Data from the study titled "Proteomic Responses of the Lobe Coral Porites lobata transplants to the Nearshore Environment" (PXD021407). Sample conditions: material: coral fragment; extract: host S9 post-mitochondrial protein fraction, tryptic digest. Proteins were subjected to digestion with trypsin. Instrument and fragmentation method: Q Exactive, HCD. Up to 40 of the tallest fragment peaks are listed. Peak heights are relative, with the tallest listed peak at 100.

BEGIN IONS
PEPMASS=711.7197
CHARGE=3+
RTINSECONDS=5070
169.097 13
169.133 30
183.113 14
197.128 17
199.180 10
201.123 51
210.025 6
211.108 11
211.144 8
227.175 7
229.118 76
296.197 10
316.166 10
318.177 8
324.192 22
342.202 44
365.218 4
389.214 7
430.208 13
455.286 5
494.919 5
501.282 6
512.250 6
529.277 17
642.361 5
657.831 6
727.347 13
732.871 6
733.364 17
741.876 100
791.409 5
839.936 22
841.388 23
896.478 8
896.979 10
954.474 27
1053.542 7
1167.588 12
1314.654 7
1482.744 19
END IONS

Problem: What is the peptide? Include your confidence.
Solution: EVILPVPAFNVINGGSHAGNK (firm, 99%)

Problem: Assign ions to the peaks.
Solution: y15^2 741.876, b2 229.118, a2 201.123, b3 342.202, int. PV-CO 169.133, y10 954.474, y9 841.388, y17^2 839.936, b3-H2O 324.192, y15 1482.744, int. PV 197.128, y15-NH3^2 733.364, int. PAFNV 529.277, int. PA 169.097, y8 727.347, int. PAFN 430.208, y12 1167.588, b2-H2O 211.108, int. PAF 316.166, y18^2 isotope 896.979, int. IL-CO 199.180, int. LP 211.144, y18^2 896.478, y3 318.177, y4 389.214, int. IL 227.175, y11 1053.542, y13 1314.654, y13^2 657.831, y15-H2O^2 732.871, int. PAFNVI 642.361, y16^2 791.409, b4 455.286, int. PVPA 365.218

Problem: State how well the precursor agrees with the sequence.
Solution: The m/z calculates to 711.7199, so the error is -0.3 ppm.

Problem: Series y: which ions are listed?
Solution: y3, y4, y8, y9, y10, y11, y12, y13, y15, y16, y17 and y18.